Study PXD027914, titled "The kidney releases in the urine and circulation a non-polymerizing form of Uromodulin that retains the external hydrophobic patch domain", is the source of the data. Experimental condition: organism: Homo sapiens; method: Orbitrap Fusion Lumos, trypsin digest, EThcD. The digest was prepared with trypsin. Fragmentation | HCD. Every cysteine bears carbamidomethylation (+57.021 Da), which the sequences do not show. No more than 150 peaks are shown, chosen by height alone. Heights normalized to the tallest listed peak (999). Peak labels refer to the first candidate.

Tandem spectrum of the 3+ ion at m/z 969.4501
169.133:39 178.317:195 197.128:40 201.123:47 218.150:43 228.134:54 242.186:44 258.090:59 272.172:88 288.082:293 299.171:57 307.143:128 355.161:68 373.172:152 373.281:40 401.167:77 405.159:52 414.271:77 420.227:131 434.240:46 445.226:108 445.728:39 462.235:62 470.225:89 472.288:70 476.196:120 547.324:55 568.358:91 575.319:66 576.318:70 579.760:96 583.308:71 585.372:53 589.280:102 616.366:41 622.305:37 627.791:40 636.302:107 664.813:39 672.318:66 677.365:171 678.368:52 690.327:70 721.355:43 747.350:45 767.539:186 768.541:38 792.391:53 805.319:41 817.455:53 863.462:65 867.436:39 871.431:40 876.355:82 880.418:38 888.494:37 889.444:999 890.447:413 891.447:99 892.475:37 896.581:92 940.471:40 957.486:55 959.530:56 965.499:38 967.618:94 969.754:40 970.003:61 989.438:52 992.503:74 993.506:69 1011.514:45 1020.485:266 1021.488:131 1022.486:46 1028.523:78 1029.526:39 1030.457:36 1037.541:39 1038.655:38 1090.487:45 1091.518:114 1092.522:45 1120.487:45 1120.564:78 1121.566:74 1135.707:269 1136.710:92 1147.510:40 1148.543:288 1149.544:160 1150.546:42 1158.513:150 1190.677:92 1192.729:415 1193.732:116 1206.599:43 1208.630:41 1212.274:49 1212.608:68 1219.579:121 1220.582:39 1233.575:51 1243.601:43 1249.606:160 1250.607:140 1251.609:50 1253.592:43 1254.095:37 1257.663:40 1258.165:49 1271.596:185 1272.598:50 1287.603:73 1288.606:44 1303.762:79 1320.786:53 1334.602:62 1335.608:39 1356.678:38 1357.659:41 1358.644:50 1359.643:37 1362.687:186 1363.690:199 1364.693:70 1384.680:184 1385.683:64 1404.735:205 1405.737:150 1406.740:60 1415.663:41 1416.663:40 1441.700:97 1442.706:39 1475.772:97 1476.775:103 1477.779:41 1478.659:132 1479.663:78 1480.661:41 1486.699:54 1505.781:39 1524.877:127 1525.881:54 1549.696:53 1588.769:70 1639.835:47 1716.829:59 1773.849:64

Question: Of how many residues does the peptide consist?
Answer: Length: 29 residues.

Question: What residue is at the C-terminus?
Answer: Lysine (K).

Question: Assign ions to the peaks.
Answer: 288.082 [b3] | 307.143 [y2] | 373.172 [a4] | 401.167 [b4] | 405.159 [int. PCF] | 420.227 [y3] | 445.226 [y8^2] | 445.728 [y8^2 13C] | 470.225 [int. PDTGV] | 476.196 [int. PCFA] | 576.318 [y5] | 583.308 [int. PDTGVI] | 589.280 [int. PCFAL] | 677.365 [y6] | 678.368 [y6 13C] | 690.327 [int. PCFALT] | 792.391 [y7] | 805.319 [b7] | 871.431 [y8-H2O] | 876.355 [b8] | 880.418 [y18^2] | 889.444 [y8] | 890.447 [y8 13C] | 891.447 [y8 13C2] | 989.438 [b9] | 1020.485 [y9] | 1021.488 [y9 13C] | 1022.486 [y9 13C2] | 1090.487 [b10] | 1091.518 [y10] | 1092.522 [y10 13C] | 1147.510 [b11] | 1148.543 [y11] | 1149.544 [y11 13C] | 1150.546 [y11 13C2] | 1219.579 [y12] | 1220.582 [y12 13C] | 1253.592 [y25^2] | 1254.095 [y25^2 13C] | 1334.602 [y13] | 1335.608 [y13 13C] | 1358.644 [y27-H2O^2] | 1478.659 [y15] | 1479.663 [y15 13C] | 1480.661 [y15 13C2] | 1549.696 [y16]

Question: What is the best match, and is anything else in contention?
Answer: GDDIPCFALTGPLAGSDAGAMPDTGVICK (confidence 0.99)
Probable co-eluting peptide: GGSNSGLRDDAQLIGFQGPAAEPIAILLK [z=3] - 373.281 [y3] | 767.539 [y7] | 896.581 [y8] | 967.618 [y9] | 1030.457 [b11] | 1038.655 [y10] | 1135.707 [y11] | 1158.513 [b12] | 1192.729 [y12] | 1271.596 [b13] | 1320.786 [y13] | 1384.680 [b14] | 1441.700 [b15] | 1524.877 [y15] | 1588.769 [b16] | 1716.829 [b17] | 1773.849 [b18]